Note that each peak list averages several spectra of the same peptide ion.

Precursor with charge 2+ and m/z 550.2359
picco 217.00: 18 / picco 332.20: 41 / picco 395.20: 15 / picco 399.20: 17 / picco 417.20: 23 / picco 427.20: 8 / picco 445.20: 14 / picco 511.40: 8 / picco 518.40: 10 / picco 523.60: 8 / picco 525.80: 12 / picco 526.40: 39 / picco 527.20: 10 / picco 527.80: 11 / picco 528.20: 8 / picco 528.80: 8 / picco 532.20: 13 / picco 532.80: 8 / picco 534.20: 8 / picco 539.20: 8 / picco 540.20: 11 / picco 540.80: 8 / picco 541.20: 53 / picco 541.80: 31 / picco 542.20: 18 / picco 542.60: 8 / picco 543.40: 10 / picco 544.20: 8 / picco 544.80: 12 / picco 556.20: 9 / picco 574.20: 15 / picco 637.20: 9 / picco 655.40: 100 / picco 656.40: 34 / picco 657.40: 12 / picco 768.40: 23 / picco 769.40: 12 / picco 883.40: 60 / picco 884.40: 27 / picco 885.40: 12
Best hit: TDDIEMM(ox)TK 0.95
Modified residues: oxidation on M7
Calculated mass: 1098.4573 Da
Cleavages seen: 5 of 8
Order not shown by the fragments: T1-D2, M7-K9
Matched peaks: y3 at 395.20 | y4 at 526.40 | y5 at 655.40 | y6 at 768.40 | y7 at 883.40 | b2 at 217.00 | b3 at 332.20 | b4 at 445.20 | b5 at 574.20 | y5-H2O at 637.20 | b4-H2O at 427.20 | b5-H2O at 556.20 | parent-H2O++ at 541.20 | y5 iso1 at 656.40 | y6 iso1 at 769.40 | y7 iso1 at 884.40

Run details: The sample under study is from Danio rerio. Fragmentation method: CID. Fragment masses are of low resolution, good to about 0.5 m/z.